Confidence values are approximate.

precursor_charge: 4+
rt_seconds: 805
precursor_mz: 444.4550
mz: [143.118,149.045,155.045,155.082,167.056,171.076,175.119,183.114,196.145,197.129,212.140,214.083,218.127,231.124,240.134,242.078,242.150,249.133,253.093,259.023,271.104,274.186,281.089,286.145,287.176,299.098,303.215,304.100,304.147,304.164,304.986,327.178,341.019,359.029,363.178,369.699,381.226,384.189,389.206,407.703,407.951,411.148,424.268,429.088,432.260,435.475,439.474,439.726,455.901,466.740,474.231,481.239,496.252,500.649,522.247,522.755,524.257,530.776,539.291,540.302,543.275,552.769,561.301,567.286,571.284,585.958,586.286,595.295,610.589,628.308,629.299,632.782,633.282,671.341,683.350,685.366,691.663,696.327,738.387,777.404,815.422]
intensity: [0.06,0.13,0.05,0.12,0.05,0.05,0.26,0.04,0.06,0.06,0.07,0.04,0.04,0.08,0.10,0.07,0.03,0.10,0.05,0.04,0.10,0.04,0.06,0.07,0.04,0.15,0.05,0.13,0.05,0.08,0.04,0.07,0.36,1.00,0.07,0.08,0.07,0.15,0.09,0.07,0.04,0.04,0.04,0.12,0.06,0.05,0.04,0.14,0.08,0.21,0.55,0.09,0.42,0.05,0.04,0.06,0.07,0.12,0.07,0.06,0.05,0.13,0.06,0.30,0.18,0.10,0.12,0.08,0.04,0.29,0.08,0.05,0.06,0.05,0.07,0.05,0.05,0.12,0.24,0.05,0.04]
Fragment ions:
y1 +R 175.119
y4++ +ERI 287.176
y7++ +TEE 466.740
y8++ +D 524.257
y9++ +G 552.769
y10++ +C(cam) 632.782
y5-NH3 685.366
y6-NH3++ 407.703
b2-NH3 249.133
b3-NH3 363.178
y10++ M+1 633.282
Possible peptides: {"KHNMC(cam)GDTEEERIR": "90%"}
Modified residues: carbamidomethylation on C5
Chemical formula: C69H115N25O26S2
Calculated monoisotopic mass: 1773.7887 Da
Matched intensity: 12%
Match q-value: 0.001
Protein: Glutathione S-transferase (GSTM3, Q2KIV8)
Location: 87-100
Species: Bos taurus
Measured neutral mass: 1773.791 Da

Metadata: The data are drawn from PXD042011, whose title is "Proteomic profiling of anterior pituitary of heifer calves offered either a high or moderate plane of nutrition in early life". Sample: Bos taurus. The sample: material: anterior pituitary; time: 21 weeks of age. Digestion: trypsin. For these measurements the instrument was Q Exactive HF and fragmentation was done by HCD.